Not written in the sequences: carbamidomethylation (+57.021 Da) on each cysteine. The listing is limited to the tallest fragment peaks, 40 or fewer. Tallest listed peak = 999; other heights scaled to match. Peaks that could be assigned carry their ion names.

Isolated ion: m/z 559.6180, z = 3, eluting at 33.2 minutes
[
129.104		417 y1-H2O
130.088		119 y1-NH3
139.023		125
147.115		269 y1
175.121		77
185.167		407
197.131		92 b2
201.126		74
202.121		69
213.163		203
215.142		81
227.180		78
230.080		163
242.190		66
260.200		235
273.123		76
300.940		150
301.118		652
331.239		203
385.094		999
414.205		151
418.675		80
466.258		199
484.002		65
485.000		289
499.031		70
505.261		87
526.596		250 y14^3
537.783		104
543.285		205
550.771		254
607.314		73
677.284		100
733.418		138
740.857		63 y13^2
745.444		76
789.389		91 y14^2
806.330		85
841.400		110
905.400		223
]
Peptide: VPNDSSANM[Oxidation]EDILKK - 85%; else none of these - 15%
Chemical formula: C69H117N19O27S
Error: +14.0 ppm
Explained intensity: 18%
Backbone bonds with an ion: 3 of 14
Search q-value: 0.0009
Source protein: PTS system mannose-specific EIIAB component (RAK27_14615, A0AAW9JTM5)
Protein positions: 308-322
Species: Carnobacterium maltaromaticum
Precursor neutral mass: 1675.832 Da

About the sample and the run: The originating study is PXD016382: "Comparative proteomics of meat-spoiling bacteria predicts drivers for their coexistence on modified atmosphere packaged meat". Experimental condition: material: bacterial cells; medium: meat simulation medium; time: exponential growth phase. For digestion, trypsin was used. Measured on Q Exactive HF-X (HCD).